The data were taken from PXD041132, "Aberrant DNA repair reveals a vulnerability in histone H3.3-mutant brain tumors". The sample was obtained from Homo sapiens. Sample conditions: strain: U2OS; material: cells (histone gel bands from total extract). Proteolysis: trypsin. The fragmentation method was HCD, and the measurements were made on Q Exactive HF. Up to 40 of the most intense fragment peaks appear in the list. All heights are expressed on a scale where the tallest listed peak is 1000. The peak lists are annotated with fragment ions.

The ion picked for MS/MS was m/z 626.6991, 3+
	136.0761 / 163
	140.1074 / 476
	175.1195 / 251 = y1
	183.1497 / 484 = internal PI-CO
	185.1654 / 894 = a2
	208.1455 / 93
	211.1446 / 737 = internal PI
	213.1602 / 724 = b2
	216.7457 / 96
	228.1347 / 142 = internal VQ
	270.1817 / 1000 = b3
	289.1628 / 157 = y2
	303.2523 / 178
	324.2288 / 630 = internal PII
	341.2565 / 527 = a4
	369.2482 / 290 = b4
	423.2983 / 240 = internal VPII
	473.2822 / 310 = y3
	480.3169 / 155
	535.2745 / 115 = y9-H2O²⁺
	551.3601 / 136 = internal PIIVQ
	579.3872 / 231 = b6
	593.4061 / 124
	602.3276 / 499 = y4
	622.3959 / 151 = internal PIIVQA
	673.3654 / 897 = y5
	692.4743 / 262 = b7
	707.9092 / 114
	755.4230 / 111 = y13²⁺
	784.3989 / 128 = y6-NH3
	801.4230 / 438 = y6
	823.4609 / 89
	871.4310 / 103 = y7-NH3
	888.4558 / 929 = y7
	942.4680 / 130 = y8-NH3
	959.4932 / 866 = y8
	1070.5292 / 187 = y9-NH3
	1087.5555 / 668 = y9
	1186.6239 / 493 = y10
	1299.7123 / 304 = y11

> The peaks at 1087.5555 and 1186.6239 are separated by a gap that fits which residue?
A difference of 99.0684 is observed; it matches valine (V), residue mass 99.0684.

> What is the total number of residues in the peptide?
Residue count: 17.

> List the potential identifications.
VLGVPIIVQASQAEK[+56.0262]NR
Certainty: fairly confident, 90%

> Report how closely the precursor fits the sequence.
The calculated m/z equals 626.6984; accordingly, the error equals +1.1 ppm.

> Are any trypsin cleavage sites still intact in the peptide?
No site was missed.

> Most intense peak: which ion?
What appears at m/z 270.1817 is b3, namely the first 3 residues (VLG), charge 1+.